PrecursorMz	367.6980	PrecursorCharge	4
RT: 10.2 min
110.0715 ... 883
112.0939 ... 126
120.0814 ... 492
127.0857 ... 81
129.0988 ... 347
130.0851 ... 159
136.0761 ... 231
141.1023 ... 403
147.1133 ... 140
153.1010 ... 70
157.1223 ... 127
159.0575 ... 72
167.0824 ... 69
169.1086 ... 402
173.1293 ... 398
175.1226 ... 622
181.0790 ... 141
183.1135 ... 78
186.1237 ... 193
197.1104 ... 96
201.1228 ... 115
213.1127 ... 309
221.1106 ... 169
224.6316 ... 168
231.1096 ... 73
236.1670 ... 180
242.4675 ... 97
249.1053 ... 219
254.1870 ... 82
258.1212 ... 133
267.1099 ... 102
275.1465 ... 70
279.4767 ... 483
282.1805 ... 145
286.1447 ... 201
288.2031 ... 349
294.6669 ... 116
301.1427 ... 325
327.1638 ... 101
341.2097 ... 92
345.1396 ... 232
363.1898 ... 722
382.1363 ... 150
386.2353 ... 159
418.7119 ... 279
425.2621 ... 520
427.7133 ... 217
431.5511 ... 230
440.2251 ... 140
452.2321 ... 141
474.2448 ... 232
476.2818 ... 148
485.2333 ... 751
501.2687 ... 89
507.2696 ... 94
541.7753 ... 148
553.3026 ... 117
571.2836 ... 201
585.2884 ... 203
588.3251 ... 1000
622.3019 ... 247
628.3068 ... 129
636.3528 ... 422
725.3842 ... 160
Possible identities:
1. LK[Carbamidomethyl]SLDEHYHIR (toss-up, 55%)
2. [Carbamidomethyl]-LKSLDEHYHIR (long shot, 30%)
Source protein: Apolipoprotein B-100 (APOB, P04114)
Species: Homo sapiens
Measured neutral mass: 1466.763 Da
Assignments (first sequence): 288.2031 -> y(2) +IR, 425.2621 -> y(3) +H, 588.3251 -> y(4) +Y, 294.6669 -> y(4)(2+), 725.3842 -> y(5) +H, 363.1898 -> y(5)(2+), 242.4675 -> y(5)(3+), 427.7133 -> y(6)(2+) +E, 485.2333 -> y(7)(2+) +D, 541.7753 -> y(8)(2+) +L, 585.2884 -> y(9)(2+) +S, 452.2321 -> y(10)(3+) +K[Carbamidomethyl], 386.2353 -> b(3) +LK[Carbamidomethyl]S, 418.7119 -> y(6)-H2O(2+), 282.1805 -> b(2)-NH3, 141.1023 -> b(2)-H2O(2+), 173.1293 -> internal SL-CO, 183.1135 -> internal SL-H2O, 201.1228 -> internal SL, 267.1099 -> internal EH, 382.1363 -> internal DEH, 501.2687 -> internal K[Carbamidomethyl]SLD, 110.0715 -> imm(H), 136.0761 -> imm(Y)

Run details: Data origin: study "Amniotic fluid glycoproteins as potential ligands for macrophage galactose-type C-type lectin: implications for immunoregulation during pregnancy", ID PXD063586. Species: Homo sapiens. The study tests whether human amniotic fluid glycoproteins bind the macrophage galactose-type C-type lectin (MGL, CLEC10A), a possible immunoregulatory route during pregnancy. Amniotic fluid proteins were isolated by MGL pull-down and by the GalNAc-binding lectins WFL and VVL, and identified by LC-MS/MS. MGL-isolated proteins were also separated by gel into fractions. Sample conditions: material: amniotic fluid. The protease here was trypsin. The peptides were measured on Orbitrap Exploris 480.